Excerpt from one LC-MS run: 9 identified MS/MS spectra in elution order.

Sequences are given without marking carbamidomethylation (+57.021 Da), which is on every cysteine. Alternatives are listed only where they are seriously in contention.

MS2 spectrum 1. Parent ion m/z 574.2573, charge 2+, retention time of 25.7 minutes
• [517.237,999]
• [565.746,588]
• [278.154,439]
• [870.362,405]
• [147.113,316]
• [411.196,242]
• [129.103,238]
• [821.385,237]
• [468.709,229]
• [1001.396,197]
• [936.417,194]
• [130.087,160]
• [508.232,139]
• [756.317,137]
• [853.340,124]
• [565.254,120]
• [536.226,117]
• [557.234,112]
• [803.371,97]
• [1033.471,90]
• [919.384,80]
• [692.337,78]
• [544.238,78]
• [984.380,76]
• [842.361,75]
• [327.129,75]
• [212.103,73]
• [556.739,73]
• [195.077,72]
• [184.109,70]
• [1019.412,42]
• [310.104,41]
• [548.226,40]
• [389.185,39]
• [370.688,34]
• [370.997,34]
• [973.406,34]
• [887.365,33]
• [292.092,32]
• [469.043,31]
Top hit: NPDEREEMK [near certain]
Monoisotopic mass: 1146.4975 Da
Explained intensity: 91%
Organism: Homo sapiens
Identified fragments:
y1-H2O: 129.103
y1-NH3: 130.087
y1: 147.113
a2: 184.109
b2-NH3: 195.077
b2: 212.103
y2: 278.154
b3-NH3: 310.104
b3: 327.129
y3-H2O: 389.185
y6^2: 411.196
y7^2: 468.709
y8-H2O^2: 508.232
y8^2: 517.237
internal EREE: 544.238
parent-H2O^2: 565.254
parent-NH3^2: 565.746
y5: 692.337
internal PDEREE: 756.317
y6-H2O: 803.371
y6: 821.385
a7: 842.361
b7-NH3: 853.340
b7: 870.362
y7-NH3: 919.384
y7: 936.417
a8: 973.406
b8-NH3: 984.380
b8: 1001.396
y8: 1033.471

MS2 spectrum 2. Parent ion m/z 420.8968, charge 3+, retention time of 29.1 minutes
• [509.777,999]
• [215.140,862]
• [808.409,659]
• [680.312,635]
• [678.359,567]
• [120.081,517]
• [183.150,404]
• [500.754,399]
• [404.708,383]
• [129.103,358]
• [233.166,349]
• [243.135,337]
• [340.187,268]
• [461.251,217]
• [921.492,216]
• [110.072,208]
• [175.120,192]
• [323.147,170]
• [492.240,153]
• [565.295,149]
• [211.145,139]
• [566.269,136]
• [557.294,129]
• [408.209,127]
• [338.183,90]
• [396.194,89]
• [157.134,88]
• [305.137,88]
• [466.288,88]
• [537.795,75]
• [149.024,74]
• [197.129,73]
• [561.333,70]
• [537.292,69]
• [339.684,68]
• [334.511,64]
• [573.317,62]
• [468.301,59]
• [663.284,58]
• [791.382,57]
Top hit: LEPLKNNNYR [near certain]
Monoisotopic mass: 1259.6622 Da
Explained intensity: 60%
Organism: Homo sapiens
Identified fragments:
y1: 175.120
internal PL-CO: 183.150
internal PL: 211.145
a2: 215.140
b2: 243.135
y2: 338.183
b3: 340.187
y6-NH3^2: 396.194
y6^2: 404.708
y7^2: 461.251
y8^2: 509.777
y9-H2O^2: 565.295
y4: 566.269
y5-NH3: 663.284
y5: 680.312
y6-NH3: 791.382
y6: 808.409
y7: 921.492

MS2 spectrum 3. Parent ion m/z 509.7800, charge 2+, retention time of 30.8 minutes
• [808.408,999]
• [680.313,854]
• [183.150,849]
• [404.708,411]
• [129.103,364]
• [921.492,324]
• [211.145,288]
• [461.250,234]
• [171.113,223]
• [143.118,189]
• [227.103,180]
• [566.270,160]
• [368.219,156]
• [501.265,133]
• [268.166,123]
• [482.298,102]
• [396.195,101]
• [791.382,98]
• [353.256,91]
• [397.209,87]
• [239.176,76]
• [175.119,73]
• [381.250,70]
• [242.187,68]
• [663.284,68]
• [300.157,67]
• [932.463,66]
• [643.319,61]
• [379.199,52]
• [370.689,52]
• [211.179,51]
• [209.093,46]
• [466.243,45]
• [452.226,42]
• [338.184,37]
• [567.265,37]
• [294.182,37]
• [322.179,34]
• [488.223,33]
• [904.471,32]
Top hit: PLKNNNYR [very likely]
Monoisotopic mass: 1017.5356 Da
Explained intensity: 68%
Organism: Homo sapiens
Identified fragments:
y1: 175.119
a2: 183.150
b2: 211.145
internal LK: 242.187
y2: 338.184
y6-NH3^2: 396.195
y6^2: 404.708
y3: 452.226
y7^2: 461.250
parent-NH3^2: 501.265
y4: 566.270
y5-NH3: 663.284
y5: 680.313
y6-NH3: 791.382
y6: 808.408
y7-NH3: 904.471
y7: 921.492

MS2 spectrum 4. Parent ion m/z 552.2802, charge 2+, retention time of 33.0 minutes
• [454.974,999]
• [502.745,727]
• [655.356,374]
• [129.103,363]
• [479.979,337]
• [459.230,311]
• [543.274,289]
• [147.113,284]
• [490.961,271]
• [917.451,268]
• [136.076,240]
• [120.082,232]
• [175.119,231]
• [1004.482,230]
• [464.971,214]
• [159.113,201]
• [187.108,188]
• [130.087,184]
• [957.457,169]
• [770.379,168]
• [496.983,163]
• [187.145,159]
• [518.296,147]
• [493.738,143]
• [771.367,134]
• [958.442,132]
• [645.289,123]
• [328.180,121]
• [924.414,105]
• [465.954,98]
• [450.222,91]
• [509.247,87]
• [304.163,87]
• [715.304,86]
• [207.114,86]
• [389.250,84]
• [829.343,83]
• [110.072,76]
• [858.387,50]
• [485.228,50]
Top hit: VSFDHENKK [near certain]
Monoisotopic mass: 1102.5407 Da
Explained intensity: 59%
Organism: Homo sapiens
Identified fragments:
Imm-H: 110.072
Imm-F: 120.082
y1-H2O: 129.103
y1-NH3: 130.087
y1: 147.113
a2: 159.113
b2: 187.108
y5^2: 328.180
y3: 389.250
y7-H2O^2: 450.222
y7^2: 459.230
y8-H2O^2: 493.738
y8^2: 502.745
internal HENK: 509.247
y4: 518.296
parent-H2O^2: 543.274
y5: 655.356
b6: 715.304
y6: 770.379
b7: 829.343
y7: 917.451
b8: 957.457
y8: 1004.482

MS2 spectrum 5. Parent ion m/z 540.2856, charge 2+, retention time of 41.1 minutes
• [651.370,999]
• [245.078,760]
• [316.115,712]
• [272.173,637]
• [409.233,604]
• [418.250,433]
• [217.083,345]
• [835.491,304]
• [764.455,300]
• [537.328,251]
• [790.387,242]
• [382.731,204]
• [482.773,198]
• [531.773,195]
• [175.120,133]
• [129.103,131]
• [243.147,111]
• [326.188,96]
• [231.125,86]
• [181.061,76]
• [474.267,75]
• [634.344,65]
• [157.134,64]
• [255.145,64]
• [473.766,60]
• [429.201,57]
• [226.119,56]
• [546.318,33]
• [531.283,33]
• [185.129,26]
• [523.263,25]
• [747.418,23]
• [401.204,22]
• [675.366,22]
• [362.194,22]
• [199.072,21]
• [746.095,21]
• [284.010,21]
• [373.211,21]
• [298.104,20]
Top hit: DEAINKHPR [near certain]
Monoisotopic mass: 1078.5520 Da
Explained intensity: 92%
Organism: Homo sapiens
Identified fragments:
internal AI-CO: 157.134
y1: 175.120
internal AI: 185.129
a2: 217.083
internal NK: 243.147
b2: 245.078
y2-NH3: 255.145
y2: 272.173
b3-H2O: 298.104
b3: 316.115
y5^2: 326.188
y6^2: 382.731
a4: 401.204
y3: 409.233
y7^2: 418.250
b4: 429.201
y8-H2O^2: 473.766
y8^2: 482.773
parent-H2O^2: 531.283
parent-NH3^2: 531.773
y4: 537.328
y5-NH3: 634.344
y5: 651.370
y6: 764.455
b7-H2O: 790.387
y7: 835.491

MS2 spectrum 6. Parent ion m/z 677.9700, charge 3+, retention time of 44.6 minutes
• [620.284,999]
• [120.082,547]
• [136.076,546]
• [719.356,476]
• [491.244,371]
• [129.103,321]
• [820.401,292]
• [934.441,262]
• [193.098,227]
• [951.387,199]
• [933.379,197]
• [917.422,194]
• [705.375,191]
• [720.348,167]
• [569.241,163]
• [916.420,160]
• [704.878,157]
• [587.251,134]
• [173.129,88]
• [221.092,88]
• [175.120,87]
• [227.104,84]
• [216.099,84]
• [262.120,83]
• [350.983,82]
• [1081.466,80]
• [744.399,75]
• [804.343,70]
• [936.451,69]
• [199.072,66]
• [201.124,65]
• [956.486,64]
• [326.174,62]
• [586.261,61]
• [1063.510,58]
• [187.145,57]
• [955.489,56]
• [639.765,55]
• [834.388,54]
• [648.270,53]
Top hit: QPYGGTMSEFNTVEANMR [very likely]
Monoisotopic mass: 2030.8826 Da
Explained intensity: 74%
Organism: Homo sapiens
Identified fragments:
Imm-F: 120.082
Imm-Y: 136.076
internal TV-CO: 173.129
y1: 175.120
internal YG-CO: 193.098
internal TV: 201.124
internal NT: 216.099
internal YG: 221.092
internal FN: 262.120
y4: 491.244
b6-H2O: 586.261
b6-NH3: 587.251
y5: 620.284
y6: 719.356
b8-H2O: 804.343
y7: 820.401
y8-H2O: 916.420
y8-NH3: 917.422
b9-H2O: 933.379
y8: 934.441
b9: 951.387
y9-H2O: 1063.510

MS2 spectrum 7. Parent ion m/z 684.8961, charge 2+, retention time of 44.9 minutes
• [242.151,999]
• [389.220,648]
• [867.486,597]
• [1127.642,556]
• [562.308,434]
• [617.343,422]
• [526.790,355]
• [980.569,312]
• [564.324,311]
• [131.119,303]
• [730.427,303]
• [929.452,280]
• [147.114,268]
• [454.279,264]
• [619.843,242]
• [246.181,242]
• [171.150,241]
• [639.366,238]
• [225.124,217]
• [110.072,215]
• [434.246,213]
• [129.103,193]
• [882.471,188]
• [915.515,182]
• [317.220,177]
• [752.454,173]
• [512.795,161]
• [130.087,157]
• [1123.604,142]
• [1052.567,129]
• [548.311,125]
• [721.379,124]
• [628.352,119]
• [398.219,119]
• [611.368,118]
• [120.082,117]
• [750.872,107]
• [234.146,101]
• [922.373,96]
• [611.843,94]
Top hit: LQFLHIYHAVK [near certain]
Monoisotopic mass: 1367.7714 Da
Explained intensity: 83%
Organism: Homo sapiens
Identified fragments:
Imm-H: 110.072
Imm-F: 120.082
y1-H2O: 129.103
y1-NH3: 130.087
y1: 147.114
b2-NH3: 225.124
b2: 242.151
y2: 246.181
y3: 317.220
b3: 389.220
internal FLH: 398.219
y7^2: 434.246
y4: 454.279
b8^2: 526.790
b9^2: 562.308
y9^2: 564.324
a5: 611.368
b10^2: 611.843
y5: 617.343
y10-NH3^2: 619.843
y10^2: 628.352
b5: 639.366
y6: 730.427
b6: 752.454
y7: 867.486
b7: 915.515
y8: 980.569
b8: 1052.567
b9: 1123.604
y9: 1127.642

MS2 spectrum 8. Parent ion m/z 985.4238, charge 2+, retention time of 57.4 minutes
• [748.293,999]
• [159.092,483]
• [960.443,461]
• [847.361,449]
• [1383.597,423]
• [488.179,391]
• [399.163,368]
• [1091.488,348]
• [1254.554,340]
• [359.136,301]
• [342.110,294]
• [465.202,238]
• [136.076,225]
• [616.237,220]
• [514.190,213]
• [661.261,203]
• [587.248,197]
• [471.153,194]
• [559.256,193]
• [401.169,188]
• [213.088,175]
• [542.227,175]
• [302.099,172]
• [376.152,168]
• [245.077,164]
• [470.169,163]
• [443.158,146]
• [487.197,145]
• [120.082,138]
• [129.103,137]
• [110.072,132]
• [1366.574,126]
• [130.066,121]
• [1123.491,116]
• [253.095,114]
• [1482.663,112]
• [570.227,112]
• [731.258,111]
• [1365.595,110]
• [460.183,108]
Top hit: WGDEVEYMLVSFDHEN [near certain]
Monoisotopic mass: 1968.8200 Da
Explained intensity: 79%
Organism: Homo sapiens
Identified fragments:
Imm-H: 110.072
Imm-F: 120.082
Imm-Y: 136.076
Imm-W: 159.092
y2-NH3: 245.077
internal DH: 253.095
internal GDE: 302.099
b3: 359.136
y3: 399.163
internal GDEV: 401.169
a4: 460.183
b4-H2O: 470.169
internal SFDH: 487.197
b4: 488.179
y4: 514.190
a5: 559.256
b5: 587.248
y5: 661.261
y6-NH3: 731.258
y6: 748.293
y7: 847.361
y8: 960.443
y9: 1091.488
b9: 1123.491
y10: 1254.554
y11-H2O: 1365.595
y11-NH3: 1366.574
y11: 1383.597
y12: 1482.663

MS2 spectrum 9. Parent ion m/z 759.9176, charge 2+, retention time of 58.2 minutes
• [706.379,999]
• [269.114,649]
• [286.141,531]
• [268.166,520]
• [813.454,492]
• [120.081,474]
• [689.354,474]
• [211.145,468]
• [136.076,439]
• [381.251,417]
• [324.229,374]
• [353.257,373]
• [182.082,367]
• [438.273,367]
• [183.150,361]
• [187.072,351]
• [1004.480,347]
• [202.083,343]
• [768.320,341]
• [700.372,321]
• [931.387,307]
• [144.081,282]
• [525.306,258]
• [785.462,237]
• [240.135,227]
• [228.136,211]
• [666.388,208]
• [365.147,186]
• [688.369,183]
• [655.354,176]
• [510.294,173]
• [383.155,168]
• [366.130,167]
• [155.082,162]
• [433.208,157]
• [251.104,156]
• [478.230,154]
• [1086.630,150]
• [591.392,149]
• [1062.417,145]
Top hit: EGVFPGLIPILNSY [near certain]
Monoisotopic mass: 1517.8130 Da
Explained intensity: 80%
Organism: Homo sapiens
Identified fragments:
Imm-F: 120.081
Imm-Y: 136.076
internal PG: 155.082
y1: 182.082
internal IP-CO: 183.150
b2: 187.072
internal NS: 202.083
internal IP: 211.145
internal LN: 228.136
y2-H2O: 251.104
internal PGL: 268.166
y2: 269.114
b3: 286.141
internal LIP: 324.229
y3-H2O: 365.147
y3-NH3: 366.130
internal PGLI: 381.251
y3: 383.155
b4: 433.208
internal PILN: 438.273
y4-H2O: 478.230
internal PILNS: 525.306
internal PGLIPI: 591.392
y6-H2O: 688.369
y6-NH3: 689.354
b7: 700.372
y6: 706.379
a8: 785.462
b8: 813.454
y10: 1086.630

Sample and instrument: The sample comes from Homo sapiens. The experiment used HCD for fragmentation.